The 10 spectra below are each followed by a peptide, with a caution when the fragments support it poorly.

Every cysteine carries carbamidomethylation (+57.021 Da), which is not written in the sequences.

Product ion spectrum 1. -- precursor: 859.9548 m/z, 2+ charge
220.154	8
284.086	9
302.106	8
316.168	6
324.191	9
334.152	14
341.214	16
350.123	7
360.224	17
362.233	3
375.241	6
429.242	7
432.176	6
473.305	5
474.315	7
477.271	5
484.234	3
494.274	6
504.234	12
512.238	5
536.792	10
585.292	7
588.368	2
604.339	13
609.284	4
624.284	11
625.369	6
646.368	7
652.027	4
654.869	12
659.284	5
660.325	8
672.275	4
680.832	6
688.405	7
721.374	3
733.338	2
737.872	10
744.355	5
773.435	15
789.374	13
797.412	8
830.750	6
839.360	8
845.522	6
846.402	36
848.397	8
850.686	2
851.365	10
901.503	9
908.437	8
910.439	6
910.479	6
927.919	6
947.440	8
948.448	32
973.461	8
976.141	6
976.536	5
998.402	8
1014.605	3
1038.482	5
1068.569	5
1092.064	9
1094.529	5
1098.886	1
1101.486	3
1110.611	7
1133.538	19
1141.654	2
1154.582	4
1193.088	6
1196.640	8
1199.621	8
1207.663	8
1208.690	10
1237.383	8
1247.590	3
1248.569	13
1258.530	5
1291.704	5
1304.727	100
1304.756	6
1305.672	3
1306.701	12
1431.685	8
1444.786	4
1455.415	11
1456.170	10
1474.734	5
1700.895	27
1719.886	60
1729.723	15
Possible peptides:
- EGDLPPLWWHIVTR (prob. 25%)
Marked peaks:
  1304.727 y10
  604.339 y9 2+
  284.086 b3-H2O
  1207.663 y9
  908.437 b8
  1110.611 y8
  375.241 y3
  625.369 y5
  1094.529 b9
  512.238 b5
  609.284 b6
  484.234 a5

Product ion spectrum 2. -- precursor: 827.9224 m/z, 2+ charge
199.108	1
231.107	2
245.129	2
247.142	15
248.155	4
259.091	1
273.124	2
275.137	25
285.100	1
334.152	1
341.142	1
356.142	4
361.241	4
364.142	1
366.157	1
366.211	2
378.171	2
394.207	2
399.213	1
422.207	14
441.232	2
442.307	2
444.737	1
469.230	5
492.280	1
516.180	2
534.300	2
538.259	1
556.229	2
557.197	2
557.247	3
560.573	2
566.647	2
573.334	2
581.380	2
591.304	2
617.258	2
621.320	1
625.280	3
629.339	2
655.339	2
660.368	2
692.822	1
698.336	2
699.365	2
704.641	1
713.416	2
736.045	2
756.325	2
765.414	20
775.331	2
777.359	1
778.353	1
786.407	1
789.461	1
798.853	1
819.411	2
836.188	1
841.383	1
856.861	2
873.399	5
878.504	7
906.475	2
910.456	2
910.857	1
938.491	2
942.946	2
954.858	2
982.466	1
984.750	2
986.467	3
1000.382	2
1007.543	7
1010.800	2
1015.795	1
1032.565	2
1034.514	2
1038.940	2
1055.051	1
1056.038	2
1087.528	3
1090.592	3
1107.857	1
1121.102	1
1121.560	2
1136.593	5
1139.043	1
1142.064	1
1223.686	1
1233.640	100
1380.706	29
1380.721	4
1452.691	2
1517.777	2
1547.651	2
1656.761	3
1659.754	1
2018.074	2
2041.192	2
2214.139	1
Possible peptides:
- (+26.02)-TFFPEEISSMVLTK (prob. 85%)
Marked peaks:
  1233.640 y11
  1380.706 y12
  275.137 b2
  765.414 y7
  247.142 a2
  422.207 b3
  1007.543 y9
  878.504 y8
  1136.593 y10
  469.230 internal PEEI
  361.241 y3
  573.334 y5-H2O
  660.368 y6-H2O
  442.307 y4-H2O
  394.207 a3
  245.129 internal FP
  819.411 precursor-NH3 2+
  259.091 internal EE
  777.359 b6

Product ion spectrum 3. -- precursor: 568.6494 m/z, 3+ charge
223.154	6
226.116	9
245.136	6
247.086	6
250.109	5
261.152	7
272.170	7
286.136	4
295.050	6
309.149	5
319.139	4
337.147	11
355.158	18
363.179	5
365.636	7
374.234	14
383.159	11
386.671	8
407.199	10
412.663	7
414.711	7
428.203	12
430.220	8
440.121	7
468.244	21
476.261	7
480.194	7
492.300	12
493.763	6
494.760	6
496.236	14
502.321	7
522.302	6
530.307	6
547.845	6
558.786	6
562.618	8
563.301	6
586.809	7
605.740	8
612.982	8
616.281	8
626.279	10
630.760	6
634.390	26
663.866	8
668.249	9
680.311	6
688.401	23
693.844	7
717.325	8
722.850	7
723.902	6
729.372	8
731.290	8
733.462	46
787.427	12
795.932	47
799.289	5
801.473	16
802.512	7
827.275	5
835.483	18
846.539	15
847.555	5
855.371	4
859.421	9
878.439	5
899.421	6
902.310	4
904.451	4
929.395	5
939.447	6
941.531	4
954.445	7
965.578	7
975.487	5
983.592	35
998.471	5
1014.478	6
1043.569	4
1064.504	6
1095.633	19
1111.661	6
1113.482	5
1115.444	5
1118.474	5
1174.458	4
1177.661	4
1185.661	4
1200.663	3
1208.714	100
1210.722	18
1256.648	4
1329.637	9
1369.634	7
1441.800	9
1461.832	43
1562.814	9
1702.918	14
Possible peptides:
- IED(-18.01)GVPQHLVLFLGGK (prob. 50%)
- IE(-18.01)DGVPQHLVLFLGGK (prob. 40%)
From protein: Collagen alpha-3(VI) chain (Col6a3, E9PWQ3)
Marked peaks, taking the likeliest candidate:
  1208.714 y11
  795.932 y15 2+
  733.462 y7
  1461.832 y14
  983.592 y9
  634.390 y6
  468.244 a5
  846.539 y8
  374.234 y4
  496.236 b5
  492.300 y9 2+
  787.427 y15-NH3 2+
  954.445 b9-NH3
  476.261 internal PQHL
  261.152 y3
  1111.661 y10

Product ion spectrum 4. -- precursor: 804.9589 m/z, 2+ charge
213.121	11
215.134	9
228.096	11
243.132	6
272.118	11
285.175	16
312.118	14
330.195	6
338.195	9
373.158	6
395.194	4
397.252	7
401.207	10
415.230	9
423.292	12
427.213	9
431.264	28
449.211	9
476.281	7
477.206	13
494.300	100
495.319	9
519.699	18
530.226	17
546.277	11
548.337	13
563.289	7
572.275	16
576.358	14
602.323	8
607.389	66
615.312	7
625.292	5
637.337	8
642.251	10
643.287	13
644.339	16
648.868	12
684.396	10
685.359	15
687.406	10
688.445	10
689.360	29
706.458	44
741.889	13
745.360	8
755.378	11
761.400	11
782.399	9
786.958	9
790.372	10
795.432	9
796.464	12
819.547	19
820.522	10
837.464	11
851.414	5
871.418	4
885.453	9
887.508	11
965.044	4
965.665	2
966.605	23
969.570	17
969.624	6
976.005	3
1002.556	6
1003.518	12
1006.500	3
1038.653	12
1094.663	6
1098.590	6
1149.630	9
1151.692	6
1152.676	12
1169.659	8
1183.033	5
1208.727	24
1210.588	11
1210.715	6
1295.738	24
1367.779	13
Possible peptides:
- IEASGGGAFLVLPLHK (prob. 99%)
From protein: Coronin-1C (Coro1c, Q9WUM4)
Marked peaks:
  494.300 y4
  607.389 y5
  706.458 y6
  431.264 internal AFLV
  1295.738 y13
  1208.727 y12
  966.605 y8
  819.547 y7
  572.275 b7
  576.358 y11 2+
  423.292 internal LVLP
  401.207 b4
  790.372 b9
  885.453 b10-H2O
  397.252 y3
  243.132 b2
  1151.692 y11
  1094.663 y10
  625.292 b8-H2O

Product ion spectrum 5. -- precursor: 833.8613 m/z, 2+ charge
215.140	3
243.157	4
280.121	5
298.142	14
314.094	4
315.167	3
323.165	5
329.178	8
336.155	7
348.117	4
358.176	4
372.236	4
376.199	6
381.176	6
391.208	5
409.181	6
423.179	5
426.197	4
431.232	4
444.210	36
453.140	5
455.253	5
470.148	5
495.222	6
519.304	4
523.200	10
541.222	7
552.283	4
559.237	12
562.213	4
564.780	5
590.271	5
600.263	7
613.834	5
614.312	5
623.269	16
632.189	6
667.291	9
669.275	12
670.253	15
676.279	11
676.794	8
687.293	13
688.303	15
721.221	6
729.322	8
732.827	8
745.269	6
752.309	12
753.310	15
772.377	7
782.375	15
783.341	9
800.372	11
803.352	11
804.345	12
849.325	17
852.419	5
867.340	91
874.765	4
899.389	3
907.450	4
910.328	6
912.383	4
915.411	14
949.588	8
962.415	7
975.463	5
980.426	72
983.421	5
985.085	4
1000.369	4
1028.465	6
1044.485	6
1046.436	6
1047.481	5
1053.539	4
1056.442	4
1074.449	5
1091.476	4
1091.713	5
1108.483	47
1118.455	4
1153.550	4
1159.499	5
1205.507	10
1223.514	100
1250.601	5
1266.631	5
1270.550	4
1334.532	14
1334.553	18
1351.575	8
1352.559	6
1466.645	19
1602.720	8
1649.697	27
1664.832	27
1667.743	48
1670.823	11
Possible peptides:
- N(+0.98)SLQDQLDEEM(+15.99)EAK (prob. 99%)
From protein: Myosin-11 (Myh11, O08638)
Marked peaks:
  1223.514 y10
  867.340 y7
  980.426 y8
  1108.483 y9
  444.210 b4
  849.325 y7-H2O
  623.269 y5
  782.375 b7-H2O
  298.142 b3-H2O
  915.411 b8
  1334.532 y11-NH3
  687.293 b6
  752.309 y6
  559.237 b5
  669.275 b6-H2O
  800.372 b7
  676.279 y11 2+
  1205.507 y10-H2O
  667.291 y11-H2O 2+
  783.341 b7-NH3
  1351.575 y11
  732.827 y12 2+
  329.178 y3-H2O
  962.415 y8-H2O
  541.222 b5-H2O
  1044.485 y9-CH4SO
  1091.476 y9-NH3
  426.197 b4-H2O

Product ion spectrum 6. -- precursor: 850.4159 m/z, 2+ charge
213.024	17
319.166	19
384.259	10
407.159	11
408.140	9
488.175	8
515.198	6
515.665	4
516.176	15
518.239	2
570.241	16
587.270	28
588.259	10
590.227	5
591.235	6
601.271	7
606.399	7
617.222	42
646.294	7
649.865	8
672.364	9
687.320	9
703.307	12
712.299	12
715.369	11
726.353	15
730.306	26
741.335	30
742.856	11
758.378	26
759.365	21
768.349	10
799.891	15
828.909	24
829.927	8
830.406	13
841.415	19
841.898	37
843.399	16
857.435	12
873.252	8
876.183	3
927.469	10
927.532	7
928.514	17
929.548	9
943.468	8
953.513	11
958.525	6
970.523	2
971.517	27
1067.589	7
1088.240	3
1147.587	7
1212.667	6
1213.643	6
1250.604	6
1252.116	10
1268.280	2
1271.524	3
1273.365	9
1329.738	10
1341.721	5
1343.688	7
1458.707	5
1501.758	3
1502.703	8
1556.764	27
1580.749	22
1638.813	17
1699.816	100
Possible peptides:
- TPCEEILVK(+43.01)HMGSR (prob. 85%)
From protein: Filamin-A (Flna, Q8BTM8)
Marked peaks:
  1699.816 precursor
  617.222 b5
  841.898 precursor-NH3 2+
  741.335 y6-NH3
  587.270 y5
  758.378 y6
  730.306 b6
  1580.749 y13-H2O
  841.415 precursor-H2O 2+
  570.241 y5-NH3
  843.399 b7
  799.891 y13 2+
  516.176 internal PCEE
  712.299 b6-H2O
  857.435 y7
  742.856 y12-NH3 2+
  953.513 y8-NH3
  384.259 internal LVK(+43.01)
  488.175 b4
  1250.604 b10
  1212.667 y10
  1341.721 y11
  970.523 y8

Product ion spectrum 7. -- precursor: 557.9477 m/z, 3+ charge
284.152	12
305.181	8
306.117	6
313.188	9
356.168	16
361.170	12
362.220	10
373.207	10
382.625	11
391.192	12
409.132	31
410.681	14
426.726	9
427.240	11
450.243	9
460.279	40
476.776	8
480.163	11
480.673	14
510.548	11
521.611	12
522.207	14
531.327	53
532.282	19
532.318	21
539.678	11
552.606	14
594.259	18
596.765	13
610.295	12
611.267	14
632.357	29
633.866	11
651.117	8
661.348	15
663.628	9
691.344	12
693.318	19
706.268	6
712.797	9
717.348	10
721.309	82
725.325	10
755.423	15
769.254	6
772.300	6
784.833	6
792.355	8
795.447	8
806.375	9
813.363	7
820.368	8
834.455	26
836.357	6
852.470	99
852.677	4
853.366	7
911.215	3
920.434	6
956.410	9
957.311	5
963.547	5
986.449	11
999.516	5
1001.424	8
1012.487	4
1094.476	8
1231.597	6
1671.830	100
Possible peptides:
- (-18.01)-ECHLAQVPSHAVVSR (prob. 70%)
Marked peaks:
  1671.830 precursor
  852.470 y8
  721.309 b6
  531.327 y5
  460.279 y4
  409.132 b3
  632.357 y12 2+
  834.455 y8-H2O
  693.318 a6
  755.423 y7
  522.207 b4
  986.449 b9-H2O
  450.243 internal HLAQ
  313.188 internal LAQ
  820.368 b7

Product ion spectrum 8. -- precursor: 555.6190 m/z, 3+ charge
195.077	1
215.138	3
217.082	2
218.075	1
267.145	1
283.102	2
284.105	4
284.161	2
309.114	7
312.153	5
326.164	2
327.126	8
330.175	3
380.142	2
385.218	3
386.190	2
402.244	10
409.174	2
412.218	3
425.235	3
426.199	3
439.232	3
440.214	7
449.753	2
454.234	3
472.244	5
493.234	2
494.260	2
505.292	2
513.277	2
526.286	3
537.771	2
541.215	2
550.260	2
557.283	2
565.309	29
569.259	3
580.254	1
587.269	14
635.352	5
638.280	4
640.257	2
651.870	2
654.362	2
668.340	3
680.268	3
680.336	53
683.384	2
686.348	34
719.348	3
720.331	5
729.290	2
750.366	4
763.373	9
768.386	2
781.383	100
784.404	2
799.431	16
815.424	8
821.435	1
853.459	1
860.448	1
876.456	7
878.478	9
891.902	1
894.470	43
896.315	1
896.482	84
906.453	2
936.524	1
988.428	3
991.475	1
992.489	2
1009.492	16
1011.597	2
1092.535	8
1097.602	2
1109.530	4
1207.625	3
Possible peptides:
- (-18.01)-ETNLESLPLVDTHSK (prob. 75%)
Marked peaks:
  896.482 y8
  686.348 y6
  799.431 y7
  587.269 y5
  878.478 y8-H2O
  327.126 b3
  440.214 b4
  309.114 b3-H2O
  472.244 y4
  638.280 b6-H2O
  454.234 y4-H2O
  412.218 a4
  526.286 internal PLVDT
  1207.625 y11-H2O
  668.340 y6-H2O
  569.259 b5
  505.292 y9 2+
  195.077 b2-H2O

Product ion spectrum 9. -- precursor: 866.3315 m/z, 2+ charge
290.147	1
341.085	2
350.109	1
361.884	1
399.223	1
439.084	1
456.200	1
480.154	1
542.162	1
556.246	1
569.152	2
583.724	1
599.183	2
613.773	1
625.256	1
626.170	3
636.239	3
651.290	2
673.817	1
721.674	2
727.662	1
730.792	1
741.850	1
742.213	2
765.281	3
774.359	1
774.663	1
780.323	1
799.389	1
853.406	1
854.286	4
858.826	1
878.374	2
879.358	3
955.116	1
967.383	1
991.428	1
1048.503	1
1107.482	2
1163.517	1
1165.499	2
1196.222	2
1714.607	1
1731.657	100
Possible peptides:
- (-18.01)-ECCHGDLLECADDR (prob. 35%)
Marked peaks:
  1731.657 precursor
  854.286 b7
  636.239 y5
  765.281 y6
  626.170 b5
  878.374 y7
  569.152 b4
  730.792 y12 2+
  290.147 y2
  1163.517 y10
  967.383 b8

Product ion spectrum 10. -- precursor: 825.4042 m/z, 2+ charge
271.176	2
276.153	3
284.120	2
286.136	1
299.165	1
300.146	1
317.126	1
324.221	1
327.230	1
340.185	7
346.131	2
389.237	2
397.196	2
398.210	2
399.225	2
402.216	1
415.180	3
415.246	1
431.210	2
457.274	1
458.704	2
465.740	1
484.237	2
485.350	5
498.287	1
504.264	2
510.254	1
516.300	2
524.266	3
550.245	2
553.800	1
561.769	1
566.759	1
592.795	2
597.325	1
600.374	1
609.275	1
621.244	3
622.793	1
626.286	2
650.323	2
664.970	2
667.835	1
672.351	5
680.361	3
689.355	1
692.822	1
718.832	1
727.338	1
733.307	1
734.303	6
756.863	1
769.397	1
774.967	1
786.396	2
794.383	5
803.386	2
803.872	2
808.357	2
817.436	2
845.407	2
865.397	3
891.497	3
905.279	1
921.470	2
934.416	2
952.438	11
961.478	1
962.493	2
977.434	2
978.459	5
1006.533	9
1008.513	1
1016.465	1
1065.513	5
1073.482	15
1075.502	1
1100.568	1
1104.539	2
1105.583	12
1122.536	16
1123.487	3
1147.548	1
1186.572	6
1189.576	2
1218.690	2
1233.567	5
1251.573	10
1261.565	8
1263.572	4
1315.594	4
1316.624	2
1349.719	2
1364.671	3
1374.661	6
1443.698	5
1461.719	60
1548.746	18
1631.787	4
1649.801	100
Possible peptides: unidentified

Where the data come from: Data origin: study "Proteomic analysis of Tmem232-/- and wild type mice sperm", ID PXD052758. The sample was taken from Mus musculus. The digesting enzyme was trypsin. Spectra were acquired on timsTOF Pro. The peak lists were processed by MaxQuant, which moves fragments of known charge to their 1+ m/z.